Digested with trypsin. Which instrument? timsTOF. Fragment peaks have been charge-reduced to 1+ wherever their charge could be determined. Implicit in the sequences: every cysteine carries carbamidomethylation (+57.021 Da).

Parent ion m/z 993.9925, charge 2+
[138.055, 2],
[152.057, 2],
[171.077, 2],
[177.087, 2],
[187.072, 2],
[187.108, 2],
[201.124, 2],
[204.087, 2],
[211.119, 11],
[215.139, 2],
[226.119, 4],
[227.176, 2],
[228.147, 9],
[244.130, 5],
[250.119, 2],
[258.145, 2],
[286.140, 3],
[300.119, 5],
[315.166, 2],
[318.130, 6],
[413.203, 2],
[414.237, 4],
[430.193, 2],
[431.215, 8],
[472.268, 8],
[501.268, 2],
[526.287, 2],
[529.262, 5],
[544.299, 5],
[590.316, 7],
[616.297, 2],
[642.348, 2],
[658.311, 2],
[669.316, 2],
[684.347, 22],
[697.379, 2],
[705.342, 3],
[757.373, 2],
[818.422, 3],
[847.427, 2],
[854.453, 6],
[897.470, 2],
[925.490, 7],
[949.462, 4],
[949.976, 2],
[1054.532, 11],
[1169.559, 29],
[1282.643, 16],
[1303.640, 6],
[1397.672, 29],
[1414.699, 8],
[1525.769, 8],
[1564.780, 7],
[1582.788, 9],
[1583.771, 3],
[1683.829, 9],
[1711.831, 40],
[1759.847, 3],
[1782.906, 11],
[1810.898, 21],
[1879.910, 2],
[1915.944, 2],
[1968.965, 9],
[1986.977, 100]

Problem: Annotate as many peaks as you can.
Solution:
- 177.087: y2
- 187.072: internal-GE
- 187.108: internal-VS
- 211.119: b2-NH3
- 228.147: b2
- 244.130: internal-DK
- 258.145: y3-H2O
- 286.140: internal-DGL
- 315.166: internal-KGE
- 414.237: internal-IDKG
- 430.193: internal-DKGE
- 472.268: b4
- 590.316: y6
- 684.347: b6
- 705.342: y7
- 818.422: y8
- 854.453: b8
- 925.490: b9
- 949.462: b18++
- 1054.532: b10
- 1169.559: b11
- 1282.643: b12
- 1303.640: y13
- 1397.672: b13
- 1525.769: b14
- 1564.780: b15-H2O
- 1582.788: b15
- 1683.829: a16
- 1711.831: b16
- 1759.847: y17
- 1782.906: a17
- 1810.898: b17
- 1879.910: b18-H2O
- 1915.944: y18
- 1986.977: prec

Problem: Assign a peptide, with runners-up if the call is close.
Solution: ARPFPDGLAEDIDKGEVSA, 99%

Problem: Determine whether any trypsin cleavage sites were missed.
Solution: 1, located after K14.